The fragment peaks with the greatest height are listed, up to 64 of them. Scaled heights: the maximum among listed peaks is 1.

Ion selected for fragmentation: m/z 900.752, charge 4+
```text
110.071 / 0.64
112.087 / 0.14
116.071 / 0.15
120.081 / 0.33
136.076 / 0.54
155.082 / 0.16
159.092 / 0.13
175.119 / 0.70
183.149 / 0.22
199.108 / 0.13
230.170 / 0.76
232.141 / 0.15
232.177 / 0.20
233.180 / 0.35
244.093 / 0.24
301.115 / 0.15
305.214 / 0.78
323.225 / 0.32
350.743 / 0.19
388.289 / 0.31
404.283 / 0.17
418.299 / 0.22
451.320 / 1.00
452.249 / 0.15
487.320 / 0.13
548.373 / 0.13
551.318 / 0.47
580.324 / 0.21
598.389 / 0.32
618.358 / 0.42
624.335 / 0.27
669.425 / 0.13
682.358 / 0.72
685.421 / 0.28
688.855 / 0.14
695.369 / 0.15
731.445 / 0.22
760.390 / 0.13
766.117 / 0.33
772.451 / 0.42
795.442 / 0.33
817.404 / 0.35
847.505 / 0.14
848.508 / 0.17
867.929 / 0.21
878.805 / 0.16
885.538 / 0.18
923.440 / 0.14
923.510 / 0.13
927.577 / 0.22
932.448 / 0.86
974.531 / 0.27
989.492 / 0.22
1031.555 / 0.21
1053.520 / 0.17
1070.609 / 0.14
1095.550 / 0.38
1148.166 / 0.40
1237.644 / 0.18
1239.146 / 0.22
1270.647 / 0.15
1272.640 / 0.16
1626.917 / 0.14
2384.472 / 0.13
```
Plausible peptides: {"(+304.21)-M(+15.99)VMIQDGPLPTGADK(+304.21)PLRITGDAFK(+304.21)": "very likely"}
Mods: a TMTpro tag on the N-terminus, oxidation on M1, a TMTpro tag on K15 and a TMTpro tag on K25; Molecular formula: C142[13C]21H270N34[15N]6O45S2; Calculated monoisotopic mass: 3599.0037 Da; Matched intensity: 39%; Bond coverage: 11 of 24; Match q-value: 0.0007; Organism: Homo sapiens; Neutral mass: 3598.979 Da; Residues whose order the peaks leave open: D6-G7, P8-L9, P10-D14, K15-D22
What each peak is: 112.087 -> imm. R-NH3; 120.081 -> imm. F; 244.093 -> int GAD; 301.115 -> int QDG; 305.214 -> whole tag; 451.320 -> y1; 452.249 -> b1; 487.320 -> b2-CH4SO; 551.318 -> b2; 598.389 -> y2; 618.358 -> b3-CH4SO; 669.425 -> y3; 682.358 -> b3; 731.445 -> b4-CH4SO; 795.442 -> b4; 923.510 -> b5; 927.577 -> y11++; 974.531 -> b6-CH4SO; 1031.555 -> b7-CH4SO; 1095.550 -> b7; 1148.166 -> y16++

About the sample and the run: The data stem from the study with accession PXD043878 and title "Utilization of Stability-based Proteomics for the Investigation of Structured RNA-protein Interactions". The sample comes from Homo sapiens. The sample: strain: LNCaP; material: nuclear lysate. Digestion enzyme: trypsin. Instrument: Orbitrap Exploris 480; fragmentation: HCD.